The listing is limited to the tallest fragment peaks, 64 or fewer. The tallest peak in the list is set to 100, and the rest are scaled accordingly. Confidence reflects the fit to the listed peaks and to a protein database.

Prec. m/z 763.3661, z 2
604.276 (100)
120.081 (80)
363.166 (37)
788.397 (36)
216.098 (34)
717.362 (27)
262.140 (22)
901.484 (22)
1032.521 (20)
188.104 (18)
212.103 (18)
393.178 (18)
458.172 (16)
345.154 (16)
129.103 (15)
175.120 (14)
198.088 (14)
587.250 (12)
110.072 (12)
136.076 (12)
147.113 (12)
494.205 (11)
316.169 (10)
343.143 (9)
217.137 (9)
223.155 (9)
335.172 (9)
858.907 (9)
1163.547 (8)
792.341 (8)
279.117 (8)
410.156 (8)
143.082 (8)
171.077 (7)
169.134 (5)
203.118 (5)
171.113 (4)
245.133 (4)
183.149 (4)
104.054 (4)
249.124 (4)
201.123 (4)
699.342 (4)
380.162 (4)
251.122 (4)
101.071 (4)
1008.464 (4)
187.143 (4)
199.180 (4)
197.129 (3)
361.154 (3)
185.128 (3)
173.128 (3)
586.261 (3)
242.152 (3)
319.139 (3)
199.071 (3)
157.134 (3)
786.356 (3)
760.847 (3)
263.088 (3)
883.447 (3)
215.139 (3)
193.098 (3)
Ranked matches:
* NTFMMIALPNMN[+0.9840]K: 99%
Mods: deamidation on N12 | Elemental formula: C66H108N16O19S3 | Calculated monoisotopic mass: 1524.7139 Da | Precursor mass error: +2.5 ppm | Bond coverage: 10 of 12 | From protein: Kynurenine 3-monooxygenase (KMO, O15229) | Precursor neutral mass: 1524.718 Da
Peak annotations:
604.276 (100) [y5]
120.081 (80) [imm F]
363.166 (37) [b3]
788.397 (36) [y7]
216.098 (34) [b2]
717.362 (27) [y6]
262.140 (22) [y2]
901.484 (22) [y8]
1032.521 (20) [y9]
188.104 (18) [a2]
212.103 (18) [internal PN]
393.178 (18) [y3]
458.172 (16) [internal PNMN[+0.9840]]
345.154 (16) [b3-H2O]
129.103 (15) [y1-H2O]
175.120 (14) [?]
198.088 (14) [b2-H2O]
587.250 (12) [y5-NH3]
110.072 (12) [?]
136.076 (12) [?]
147.113 (12) [y1]
494.205 (11) [b4]
316.169 (10) [internal MIA]
343.143 (9) [internal PNM]
217.137 (9) [internal MI-CO]
223.155 (9) [?]
335.172 (9) [a3]
858.907 (9) [?]
1163.547 (8) [?]
792.341 (8) [b7-NH3]
279.117 (8) [internal FM]
410.156 (8) [internal FMM]
143.082 (8) [?]
171.077 (7) [?]
169.134 (5) [?]
203.118 (5) [?]
171.113 (4) [?]
245.133 (4) [internal MI]
183.149 (4) [?]
104.054 (4) [imm M]
249.124 (4) [internal TF]
201.123 (4) [?]
699.342 (4) [?]
380.162 (4) [internal TFM]
251.122 (4) [internal FM-CO]
101.071 (4) [?]
1008.464 (4) [?]
187.143 (4) [?]
199.180 (4) [?]
197.129 (3) [?]
361.154 (3) [?]
185.128 (3) [internal IA]
173.128 (3) [?]
586.261 (3) [?]
242.152 (3) [?]
319.139 (3) [?]
199.071 (3) [b2-NH3]
157.134 (3) [internal IA-CO]
786.356 (3) [?]
760.847 (3) [?]
263.088 (3) [internal MM]
883.447 (3) [?]
215.139 (3) [?]
193.098 (3) [?]

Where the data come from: The biological material was derived from Homo sapiens. Conditions of this sample: method: Q Exactive, LC-MS/MS. The protein sample was treated with trypsin for digestion. The data were collected using HCD fragmentation.